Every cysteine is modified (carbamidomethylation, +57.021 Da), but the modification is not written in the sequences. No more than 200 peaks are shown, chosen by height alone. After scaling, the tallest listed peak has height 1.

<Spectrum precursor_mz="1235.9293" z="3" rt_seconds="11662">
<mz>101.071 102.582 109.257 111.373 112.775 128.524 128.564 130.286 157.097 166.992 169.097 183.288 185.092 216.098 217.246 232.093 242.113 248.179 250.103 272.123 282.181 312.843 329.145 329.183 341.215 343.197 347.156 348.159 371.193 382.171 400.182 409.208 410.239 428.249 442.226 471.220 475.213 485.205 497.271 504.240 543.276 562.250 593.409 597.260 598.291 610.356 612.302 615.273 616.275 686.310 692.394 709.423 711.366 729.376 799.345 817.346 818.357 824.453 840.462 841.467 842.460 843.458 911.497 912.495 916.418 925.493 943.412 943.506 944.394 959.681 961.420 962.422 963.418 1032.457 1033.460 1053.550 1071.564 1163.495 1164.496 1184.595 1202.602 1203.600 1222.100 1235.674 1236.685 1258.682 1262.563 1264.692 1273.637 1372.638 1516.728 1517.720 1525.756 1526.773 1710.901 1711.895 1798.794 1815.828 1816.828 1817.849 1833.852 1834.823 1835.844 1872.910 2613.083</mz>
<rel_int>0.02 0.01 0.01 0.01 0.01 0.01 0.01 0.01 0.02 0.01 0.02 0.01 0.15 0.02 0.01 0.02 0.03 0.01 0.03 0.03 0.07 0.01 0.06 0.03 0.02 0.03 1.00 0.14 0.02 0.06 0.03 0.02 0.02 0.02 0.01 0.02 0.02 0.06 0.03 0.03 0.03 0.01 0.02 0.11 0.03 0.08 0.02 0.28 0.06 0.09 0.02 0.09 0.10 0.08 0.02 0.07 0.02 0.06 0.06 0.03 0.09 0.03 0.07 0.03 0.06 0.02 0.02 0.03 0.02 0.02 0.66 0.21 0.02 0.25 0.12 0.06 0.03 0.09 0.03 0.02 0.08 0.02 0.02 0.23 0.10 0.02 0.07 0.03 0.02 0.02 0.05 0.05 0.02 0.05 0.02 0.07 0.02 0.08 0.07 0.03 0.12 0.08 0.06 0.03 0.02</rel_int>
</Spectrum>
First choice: AEAVATSVLTQMADQSTEPALSQIVMAPSSQSQPSGS at M+1, high
Calculated monoisotopic mass: 3703.7557 Da
Share of listed intensity explained: 72%
Backbone bonds with an ion: 20 of 36
From protein: Cyclic AMP-dependent transcription factor ATF-2 (ATF2, P15336)
Position in protein: 469-505
Taxon: Homo sapiens
Observed mass: 3704.766 Da (M+1 peak)
Order taken from the database: A1-A3, S7-V8, D14-Q15, S16-E18, P19-I24, P28-Q31, S35-S37
Peak annotations:
- 101.071: immonium Q
- 157.097: internal PS-CO
- 169.097: internal PA
- 185.092: internal PS
- 216.098: internal QS
- 232.093: y(3)-H2O
- 242.113: internal PSG
- 250.103: y(3)
- 272.123: b(3)
- 282.181: internal PAL
- 329.145: y(4)-H2O
- 329.183: internal LSQ
- 341.215: internal QIV
- 343.197: a(4)
- 347.156: y(4)
- 348.159: y(4) isotope
- 371.193: b(4)
- 400.182: internal PSSQ
- 428.249: internal SQIV
- 442.226: b(5)
- 475.213: y(5)
- 497.271: internal PALSQ
- 543.276: b(6)
- 562.250: y(6)
- 610.356: internal PALSQI
- 612.302: b(7)-H2O
- 615.273: internal PSSQSQ
- 616.275: internal PSSQSQ isotope
- 711.366: b(8)-H2O
- 729.376: b(8)
- 824.453: b(9)-H2O
- 842.460: b(9)
- 843.458: b(9) isotope
- 925.493: b(10)-H2O
- 943.412: y(10)-H2O
- 943.506: b(10)
- 944.394: y(10)-NH3
- 961.420: y(10)
- 962.422: y(10) isotope
- 963.418: y(10) 2nd isotope
- 1032.457: y(11)
- 1033.460: y(11) isotope
- 1053.550: b(11)-H2O
- 1071.564: b(11)
- 1163.495: y(12)
- 1164.496: y(12) isotope
- 1184.595: b(12)-H2O
- 1202.602: b(12)
- 1203.600: b(12) isotope
- 1262.563: y(13)
- 1273.637: b(13)
- 1516.728: b(15)
- 1517.720: b(15) isotope
- 1815.828: b(18)-H2O
- 1816.828: b(18)-H2O isotope
- 1833.852: b(18)

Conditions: The sample derives from Homo sapiens. Sample conditions: material: cells; strain: 143B.TK- and its rho0 derivative (mixed); method: SILAC labelling, Q Exactive; silac mix: rho0 cells versus parental 143B.TK- cells. Fragmentation technique: HCD.